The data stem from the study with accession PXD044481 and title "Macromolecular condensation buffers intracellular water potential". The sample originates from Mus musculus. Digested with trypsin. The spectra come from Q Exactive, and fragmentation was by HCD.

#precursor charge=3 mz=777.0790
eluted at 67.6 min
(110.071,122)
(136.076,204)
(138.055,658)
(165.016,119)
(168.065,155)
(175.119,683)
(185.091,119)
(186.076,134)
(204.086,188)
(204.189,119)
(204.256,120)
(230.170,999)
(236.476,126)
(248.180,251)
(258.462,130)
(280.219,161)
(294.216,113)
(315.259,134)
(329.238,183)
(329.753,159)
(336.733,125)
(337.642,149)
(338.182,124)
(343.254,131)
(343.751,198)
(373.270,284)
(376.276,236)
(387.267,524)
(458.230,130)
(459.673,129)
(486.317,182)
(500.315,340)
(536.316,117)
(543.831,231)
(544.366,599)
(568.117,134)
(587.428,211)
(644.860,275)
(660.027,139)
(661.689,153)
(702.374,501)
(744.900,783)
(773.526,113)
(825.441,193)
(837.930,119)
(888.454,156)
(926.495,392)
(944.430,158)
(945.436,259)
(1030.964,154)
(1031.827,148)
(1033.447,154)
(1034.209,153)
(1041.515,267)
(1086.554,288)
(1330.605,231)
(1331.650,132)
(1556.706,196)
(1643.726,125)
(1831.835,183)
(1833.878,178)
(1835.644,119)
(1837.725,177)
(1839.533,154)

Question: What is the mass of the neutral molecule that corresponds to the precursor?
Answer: Multiplying (m/z − 1.00728) by 3 gives a neutral mass of 2328.215 Da.

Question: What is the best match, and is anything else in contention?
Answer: (+229.16)-K(+229.16)VSPESSDDTSTTVVYR 99%

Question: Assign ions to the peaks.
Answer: y1 at 175.12; y2 at 338.18; y4 at 536.32; y7 at 825.44; y8 at 926.50; y9 at 1041.52; y12 at 1330.61; y14 at 1556.71; y15 at 1643.73; b1 at 587.43; b1++ at 294.22; b2++ at 343.75; b3 at 773.53; b3++ at 387.27; b5++ at 500.32; b6++ at 543.83; b8++ at 644.86; b9++ at 702.37; b12-H2O++ at 837.93; b13-H2O++ at 888.45; Imm-Y at 136.08; whole tag at 230.17

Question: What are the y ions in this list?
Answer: y1, y2, y4, y7, y8, y9, y12, y14 and y15.

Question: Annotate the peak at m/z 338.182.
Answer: The identity of the m/z 338.182 peak is y2: the last 2 residues (YR), charge 1+.